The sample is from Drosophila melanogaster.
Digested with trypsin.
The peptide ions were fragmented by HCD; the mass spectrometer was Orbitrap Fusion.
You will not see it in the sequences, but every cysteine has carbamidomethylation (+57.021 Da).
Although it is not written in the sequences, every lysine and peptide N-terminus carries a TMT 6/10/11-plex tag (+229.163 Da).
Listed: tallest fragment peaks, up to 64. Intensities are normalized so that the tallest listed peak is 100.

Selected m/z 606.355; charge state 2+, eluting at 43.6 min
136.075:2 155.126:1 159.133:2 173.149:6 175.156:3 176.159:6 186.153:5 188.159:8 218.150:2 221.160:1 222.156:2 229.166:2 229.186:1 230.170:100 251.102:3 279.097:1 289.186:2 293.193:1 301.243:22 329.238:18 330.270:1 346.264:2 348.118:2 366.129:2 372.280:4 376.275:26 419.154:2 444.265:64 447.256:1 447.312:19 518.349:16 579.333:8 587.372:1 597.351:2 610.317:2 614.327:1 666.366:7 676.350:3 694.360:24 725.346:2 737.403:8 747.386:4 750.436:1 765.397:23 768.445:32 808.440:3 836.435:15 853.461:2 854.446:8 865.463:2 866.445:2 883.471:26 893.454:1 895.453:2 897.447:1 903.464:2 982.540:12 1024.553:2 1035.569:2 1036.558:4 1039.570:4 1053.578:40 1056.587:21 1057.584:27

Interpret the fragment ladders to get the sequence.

From precursor m/z 606.355 and charge 2+, the neutral mass comes to 1210.695 Da.

Series: y; read from: C-terminus; start: water plus a proton (19.018):
y1 376.275: +357.257 = K(+229.16)
y2 447.312: +71.037 = A
y3 518.349: +71.037 = A
y5 768.445: +250.096 = a mass that would fit S + Y
y6 883.471: +115.026 = D
Beyond the last y ion, up to the whole peptide (MH+): 328.23 = V with the terminal +229.16

The b-ion series, read from the N-terminus, with a start of 1.007 (one proton):
b1 329.238: +328.231 = V with the terminal +229.16
b2 444.265: +115.027 = D
b4 694.360: +250.095 = a mass that would fit S + Y
b5 765.397: +71.037 = A
b6 836.435: +71.038 = A
From the last b ion to the whole peptide (MH+, less water): 357.26 = K(+229.16)

Together the steps give VD[250.095 Da]AAK, with each open stretch written as its mass.

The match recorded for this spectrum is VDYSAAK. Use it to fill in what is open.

YS weighs 250.095, for the gap of 250.095.
The whole peptide comes to 1210.696 Da, against 1210.695 measured.

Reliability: very strong
Assignments:
376.28: y1
447.31: y2
518.35: y3
768.45: y5
883.47: y6
329.24: b1
444.27: b2
694.36: b4
765.40: b5
836.44: b6
587.37: y4-18
750.44: y5-18
865.46: y6-18
866.45: y6-17
676.35: b4-18
747.39: b5-18
301.24: a1
579.33: a3
666.37: a4
737.40: a5
808.44: a6
597.35: precursor-18(2+)
251.10: int(YS)
279.10: int(DY)
348.12: int(DYS-18)
366.13: int(DYS)
136.08: immonium Y
230.17: intact tag